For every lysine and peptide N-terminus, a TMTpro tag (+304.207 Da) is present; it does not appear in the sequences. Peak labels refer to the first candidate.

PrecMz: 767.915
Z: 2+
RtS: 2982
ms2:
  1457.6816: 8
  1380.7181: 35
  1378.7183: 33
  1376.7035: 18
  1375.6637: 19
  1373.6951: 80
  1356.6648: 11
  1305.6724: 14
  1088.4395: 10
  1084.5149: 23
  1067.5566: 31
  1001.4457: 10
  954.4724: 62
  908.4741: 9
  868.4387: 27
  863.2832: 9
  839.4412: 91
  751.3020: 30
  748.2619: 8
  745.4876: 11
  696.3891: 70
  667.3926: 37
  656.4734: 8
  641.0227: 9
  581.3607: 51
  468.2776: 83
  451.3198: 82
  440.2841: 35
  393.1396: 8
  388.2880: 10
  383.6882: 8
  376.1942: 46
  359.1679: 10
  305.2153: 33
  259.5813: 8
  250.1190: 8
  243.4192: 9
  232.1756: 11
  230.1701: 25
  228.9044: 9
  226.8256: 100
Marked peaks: 839.44: y5 | 468.28: b1 | 451.32: y1 | 696.39: b3 | 954.47: y6 | 581.36: b2 | 667.39: y3 | 440.28: a1 | 305.22: cleaved tag | 1067.56: y7 | 868.44: b5 | 1084.51: b7
Proposed sequence: YIN[Deamidated]GDTDK (confidence 99%)
Matched intensity: 52%
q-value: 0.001
Source protein: FHA domain-containing protein (Bd0472, Q6MQJ4)
Protein positions: 428-435
Taxon: Bdellovibrio bacteriovorus
Observed mass: 1533.815 Da
Order not shown by the fragments: G4-D5, T6-D7

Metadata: Proteins were subjected to digestion with trypsin. Data were collected on Orbitrap Fusion Lumos.